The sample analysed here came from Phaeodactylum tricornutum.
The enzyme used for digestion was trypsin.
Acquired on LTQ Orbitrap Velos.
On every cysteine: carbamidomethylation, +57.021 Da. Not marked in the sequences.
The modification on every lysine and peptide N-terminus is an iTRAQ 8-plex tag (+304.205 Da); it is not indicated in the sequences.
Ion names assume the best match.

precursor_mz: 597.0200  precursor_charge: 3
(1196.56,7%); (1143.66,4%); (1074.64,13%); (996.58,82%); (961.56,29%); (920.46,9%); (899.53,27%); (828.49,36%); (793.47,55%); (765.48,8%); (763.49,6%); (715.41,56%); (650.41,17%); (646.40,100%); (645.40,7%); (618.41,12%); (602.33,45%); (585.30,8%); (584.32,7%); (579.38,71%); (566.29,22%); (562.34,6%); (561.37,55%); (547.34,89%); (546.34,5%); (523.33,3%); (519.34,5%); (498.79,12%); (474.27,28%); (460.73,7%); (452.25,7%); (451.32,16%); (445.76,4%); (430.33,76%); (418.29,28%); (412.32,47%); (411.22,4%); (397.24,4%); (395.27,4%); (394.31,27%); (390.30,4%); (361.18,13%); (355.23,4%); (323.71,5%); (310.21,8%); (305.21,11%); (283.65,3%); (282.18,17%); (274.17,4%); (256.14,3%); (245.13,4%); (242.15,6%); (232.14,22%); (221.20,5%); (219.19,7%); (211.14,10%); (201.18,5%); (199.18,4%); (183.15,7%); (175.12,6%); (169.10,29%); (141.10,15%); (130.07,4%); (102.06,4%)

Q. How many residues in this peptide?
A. The peptide has 13 residues.

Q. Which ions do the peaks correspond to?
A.
- y1 +R, 175.12
- y2 +G, 232.14
- y3 +E, 361.18
- y4 +L, 474.27
- y5 +Q, 602.33
- y6 +L, 715.41
- y7 +L, 828.49
- y8 +A, 899.53
- y9 +P, 996.58
- y9^2, 498.79
- y10 +F, 1143.66
- b1 +I, 418.29
- b2 +E, 547.34
- b3 +V, 646.40
- b4 +F, 793.47
- b6 +PA, 961.56
- b7 +L, 1074.64
- y5-H2O, 584.32
- y5-NH3, 585.30
- a1, 390.30
- a2, 519.34
- a3, 618.41
- a4, 765.48
- int PA-CO, 141.10
- int PA, 169.10
- int LQ, 242.15
- int FP, 245.13
- int PAL, 282.18
- int LLQ, 355.23
- int PALL, 395.27
- imm E, 102.06

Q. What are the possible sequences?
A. IEVFPALLQLEGR (confidence 99%)

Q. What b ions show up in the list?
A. b1, b2, b3, b4, b6 and b7.

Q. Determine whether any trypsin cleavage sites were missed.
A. None present.

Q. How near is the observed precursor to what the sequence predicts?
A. The deviation from the calculated m/z of 597.0224 is -3.9 ppm.